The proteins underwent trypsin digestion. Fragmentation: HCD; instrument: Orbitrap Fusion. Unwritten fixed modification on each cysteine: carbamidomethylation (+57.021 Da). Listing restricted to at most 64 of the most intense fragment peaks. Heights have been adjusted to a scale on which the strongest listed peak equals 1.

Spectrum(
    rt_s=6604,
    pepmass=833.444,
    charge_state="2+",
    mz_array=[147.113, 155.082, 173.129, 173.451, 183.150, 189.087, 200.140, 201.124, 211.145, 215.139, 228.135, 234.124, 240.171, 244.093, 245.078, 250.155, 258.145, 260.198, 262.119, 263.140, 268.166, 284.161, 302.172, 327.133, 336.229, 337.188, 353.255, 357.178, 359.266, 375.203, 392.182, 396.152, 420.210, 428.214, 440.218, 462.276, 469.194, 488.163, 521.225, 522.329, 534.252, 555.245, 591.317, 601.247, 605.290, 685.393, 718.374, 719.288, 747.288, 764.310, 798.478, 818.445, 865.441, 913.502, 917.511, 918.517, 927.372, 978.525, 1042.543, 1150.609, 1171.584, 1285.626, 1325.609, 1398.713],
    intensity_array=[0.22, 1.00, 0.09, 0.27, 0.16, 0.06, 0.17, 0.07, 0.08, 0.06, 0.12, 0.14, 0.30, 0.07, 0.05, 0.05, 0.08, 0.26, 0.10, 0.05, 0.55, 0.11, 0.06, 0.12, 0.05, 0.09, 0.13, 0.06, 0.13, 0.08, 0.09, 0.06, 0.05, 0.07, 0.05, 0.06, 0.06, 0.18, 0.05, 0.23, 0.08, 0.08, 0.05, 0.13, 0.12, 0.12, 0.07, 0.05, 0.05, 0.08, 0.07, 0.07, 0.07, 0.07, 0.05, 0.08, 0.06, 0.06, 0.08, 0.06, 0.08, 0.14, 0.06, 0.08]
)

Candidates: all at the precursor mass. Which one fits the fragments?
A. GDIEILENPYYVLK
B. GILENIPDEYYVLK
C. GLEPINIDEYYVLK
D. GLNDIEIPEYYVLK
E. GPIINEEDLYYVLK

E

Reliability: very strong
Annotation:
  147.11 y1
  155.08 b2
  183.15 int(PI-CO)
  200.14 int(IN-CO)
  211.15 int(PI)
  228.14 int(IN)
  240.17 a3
  244.09 int(NE)
  245.08 int(ED)
  250.16 b3-H2O
  260.20 y2
  263.14 int(YV)
  268.17 b3
  327.13 int(YY)
  357.18 int(INE)
  359.27 y3
  392.18 int(DLY)
  440.22 int(LYY)
  488.16 int(NEED)
  521.23 int(EDLY)
  522.33 y4
  555.25 int(DLYY)
  685.39 y5
  798.48 y6
  913.50 y7
  1042.54 y8
  1171.58 y9
  1285.63 y10
  1398.71 y11
Probable second peptide in the scan: ETNCELVNIEAMLK/2 at m/z 832.41, with y4 462.28, y5 591.32, y7 818.45, y8 917.51